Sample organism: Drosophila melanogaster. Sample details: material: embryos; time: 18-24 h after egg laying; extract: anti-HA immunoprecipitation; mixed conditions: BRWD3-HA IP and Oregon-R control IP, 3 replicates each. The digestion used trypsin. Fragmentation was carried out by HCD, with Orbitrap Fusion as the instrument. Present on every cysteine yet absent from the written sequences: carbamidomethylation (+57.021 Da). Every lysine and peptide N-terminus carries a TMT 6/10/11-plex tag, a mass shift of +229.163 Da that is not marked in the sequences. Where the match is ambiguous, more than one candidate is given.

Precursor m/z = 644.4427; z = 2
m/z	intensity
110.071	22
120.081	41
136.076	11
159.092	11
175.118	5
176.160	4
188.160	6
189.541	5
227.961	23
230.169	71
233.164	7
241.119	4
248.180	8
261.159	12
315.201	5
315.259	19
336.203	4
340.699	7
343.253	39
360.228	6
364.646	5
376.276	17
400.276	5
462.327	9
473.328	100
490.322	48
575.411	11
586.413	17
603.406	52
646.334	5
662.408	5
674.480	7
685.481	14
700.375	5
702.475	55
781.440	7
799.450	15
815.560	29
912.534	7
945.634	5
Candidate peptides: {"LFIVIPK": 0.98}
Molecular formula: C59[13C]8H112N10[15N]2O12; Calculated monoisotopic mass: 1286.8732 Da; Precursor error: -1.8 ppm; Explained intensity: 77%; Bond coverage: 6 of 6; Measured neutral mass: 1286.871 Da; Residues the ladder does not order: none
Peak assignments: 376.276 y1, 473.328 y2, 586.413 y3, 685.481 y4, 945.634 y6, 343.253 b1, 490.322 b2, 603.406 b3, 702.475 b4, 815.560 b5, 315.259 a1, 462.327 a2, 575.411 a3, 674.480 a4, 233.164 FI-CO internal, 261.159 FI internal, 360.228 FIV internal, 120.081 immonium F, 230.169 cleaved tag